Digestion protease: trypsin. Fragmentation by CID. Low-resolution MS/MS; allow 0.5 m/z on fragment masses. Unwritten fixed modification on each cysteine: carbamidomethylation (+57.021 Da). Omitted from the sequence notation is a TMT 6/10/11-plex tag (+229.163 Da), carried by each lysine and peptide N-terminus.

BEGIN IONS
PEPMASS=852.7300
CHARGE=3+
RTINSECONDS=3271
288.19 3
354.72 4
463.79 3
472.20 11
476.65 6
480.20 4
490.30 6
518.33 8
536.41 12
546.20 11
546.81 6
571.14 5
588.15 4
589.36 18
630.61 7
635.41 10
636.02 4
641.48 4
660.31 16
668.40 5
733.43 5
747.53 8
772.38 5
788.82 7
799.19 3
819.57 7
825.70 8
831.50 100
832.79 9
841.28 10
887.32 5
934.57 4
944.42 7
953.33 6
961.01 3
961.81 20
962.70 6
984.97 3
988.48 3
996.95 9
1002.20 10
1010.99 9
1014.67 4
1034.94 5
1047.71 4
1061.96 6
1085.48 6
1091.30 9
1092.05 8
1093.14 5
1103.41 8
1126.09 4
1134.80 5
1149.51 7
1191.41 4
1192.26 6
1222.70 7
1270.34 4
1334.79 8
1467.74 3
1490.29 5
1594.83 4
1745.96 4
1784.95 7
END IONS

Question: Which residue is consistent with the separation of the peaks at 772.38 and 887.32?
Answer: The two peaks differ by 114.94; this matches aspartate (D), residue mass 115.03.

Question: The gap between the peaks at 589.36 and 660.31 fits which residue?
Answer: Taking the difference yields 70.95, in agreement with alanine (A), residue mass 71.04.

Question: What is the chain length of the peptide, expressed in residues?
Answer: The peptide has 20 residues.

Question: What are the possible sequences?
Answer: EMVASSQEMGQDFDHVTM[Oxidation]LR - very strong

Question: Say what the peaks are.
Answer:
961.81: b15++
589.36: b3
660.31: b4
536.41: y4
472.20: b2-H2O
546.20: b8++
635.41: y5
1002.20: b16-H2O++
1010.99: b16++
747.53: b5
1334.79: y11
1149.51: y9
944.42: b7-H2O
1784.95: b14
1222.70: b9
490.30: b2
887.32: y7
772.38: y6
1126.09: b18-H2O++
1594.83: y13
934.57: a7
288.19: y2

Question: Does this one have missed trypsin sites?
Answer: None.

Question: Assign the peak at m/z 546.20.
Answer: That peak, m/z 546.20, is b8++: the first 8 residues (EMVASSQE), charge 2+.